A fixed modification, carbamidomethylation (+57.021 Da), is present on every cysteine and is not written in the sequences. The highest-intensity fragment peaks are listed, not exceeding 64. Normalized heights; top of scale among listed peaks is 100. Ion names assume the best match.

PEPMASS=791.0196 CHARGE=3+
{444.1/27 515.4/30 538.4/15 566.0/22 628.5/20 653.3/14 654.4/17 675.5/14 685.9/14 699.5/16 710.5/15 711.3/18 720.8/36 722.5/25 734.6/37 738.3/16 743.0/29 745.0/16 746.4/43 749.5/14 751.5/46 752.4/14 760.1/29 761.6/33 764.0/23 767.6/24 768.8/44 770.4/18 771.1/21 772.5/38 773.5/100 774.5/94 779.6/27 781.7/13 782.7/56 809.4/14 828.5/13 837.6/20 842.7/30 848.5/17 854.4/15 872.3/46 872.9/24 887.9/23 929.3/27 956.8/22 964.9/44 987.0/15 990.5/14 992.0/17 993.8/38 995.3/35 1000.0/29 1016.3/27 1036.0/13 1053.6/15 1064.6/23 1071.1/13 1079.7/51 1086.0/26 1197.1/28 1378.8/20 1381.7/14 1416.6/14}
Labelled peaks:
ion	m/z
y5	515.4
y7	699.5
y9	956.8
y13(2+)	746.4
y17(2+)	995.3
y19(2+)	1079.7
b8	751.5
b16(2+)	872.3
b17(2+)	929.3
b19(2+)	1000.0
b20(2+)	1064.6
b14-H2O(2+)	764.0
y6 or b12(2+)	628.5
b8+i	752.4
Shortlist:
1. AAAPAPE[+14.0157]EEMDECEQALAAEPK	15%
2. AAAPAPEE[+14.0157]EMDECEQALAAEPK	15%
Observed mass: 2370.037 Da

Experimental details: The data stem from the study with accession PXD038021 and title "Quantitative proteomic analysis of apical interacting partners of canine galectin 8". This one is from Canis lupus familiaris. Sample conditions: treatment: GST-galectin 8 pull-down; extract: apical biotinylation and two-step affinity purification. The proteins had been digested by trypsin. Which instrument and fragmentation? LTQ Orbitrap Elite and CID. Expect fragment mass errors of up to 0.5 m/z.